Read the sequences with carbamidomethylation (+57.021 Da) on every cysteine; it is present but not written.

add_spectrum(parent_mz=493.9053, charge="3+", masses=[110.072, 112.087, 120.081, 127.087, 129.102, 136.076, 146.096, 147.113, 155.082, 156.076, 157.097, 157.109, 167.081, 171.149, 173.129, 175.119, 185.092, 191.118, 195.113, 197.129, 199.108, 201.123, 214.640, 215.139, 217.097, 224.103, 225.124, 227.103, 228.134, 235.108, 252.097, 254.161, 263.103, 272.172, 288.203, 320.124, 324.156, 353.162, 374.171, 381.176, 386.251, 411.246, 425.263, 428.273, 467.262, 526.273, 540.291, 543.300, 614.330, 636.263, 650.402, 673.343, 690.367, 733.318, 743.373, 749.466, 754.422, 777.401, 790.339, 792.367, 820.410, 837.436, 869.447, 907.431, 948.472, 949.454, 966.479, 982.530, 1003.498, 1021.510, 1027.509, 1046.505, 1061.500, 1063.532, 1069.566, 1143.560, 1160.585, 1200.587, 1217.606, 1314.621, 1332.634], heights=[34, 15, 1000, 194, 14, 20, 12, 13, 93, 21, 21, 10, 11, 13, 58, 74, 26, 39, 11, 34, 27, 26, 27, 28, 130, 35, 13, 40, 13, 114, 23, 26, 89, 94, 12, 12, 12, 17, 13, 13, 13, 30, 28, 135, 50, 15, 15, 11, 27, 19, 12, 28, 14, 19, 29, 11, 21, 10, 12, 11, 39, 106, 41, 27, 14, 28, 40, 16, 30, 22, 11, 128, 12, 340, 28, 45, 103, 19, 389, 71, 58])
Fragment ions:
mz,ion
112.087,Imm-R-NH3
120.081,Imm-F
127.087,int(GP-CO)
155.082,int(GP)
157.109,y1-H2O
175.119,y1
195.113,int(PP)
199.108,int(PE-CO)
214.640,y3++
227.103,int(PE)
235.108,a2
254.161,y2-H2O
263.103,b2
272.172,y2
320.124,b3
324.156,int(PPE)
374.171,int(PEF)
381.176,int(GPPE)
411.246,y3-NH3
428.273,y3
526.273,y4-NH3
543.300,y4
636.263,int(PEFFD)
673.343,y5-NH3
690.367,y5
733.318,int(PPEFFD)
790.339,b7
792.367,int(PEFFDR)
820.410,y6-NH3
837.436,y6
948.472,y7-H2O
949.454,y7-NH3
966.479,y7
1046.505,y8-NH3
1063.532,y8
1143.560,y9-NH3
1160.585,y9
1200.587,y10-NH3
1217.606,y10
1314.621,y11-H2O
1332.634,y11
Peptide: FDGPPEFFDRPR
Estimated probability: 0.99
Modifications: none | Chemical formula: C69H94N18O19 | Share of listed intensity explained: 78% | Cleavages seen: 11 of 11 | Observed mass: 1478.694 Da | Order not shown by the fragments: none

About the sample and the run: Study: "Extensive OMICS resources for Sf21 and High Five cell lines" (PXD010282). The study covers Spodoptera frugiperda and Trichoplusia ni. Sample details: strain: Sf21; material: cells; extract: tryptic peptides, high pH reversed-phase prefractionated; method: MaxQuant Andromeda peak list, HCD FTMS. Peptides were produced with trypsin as the protease. Fragment m/z values are singly charged equivalents where a charge could be assigned, and as recorded otherwise.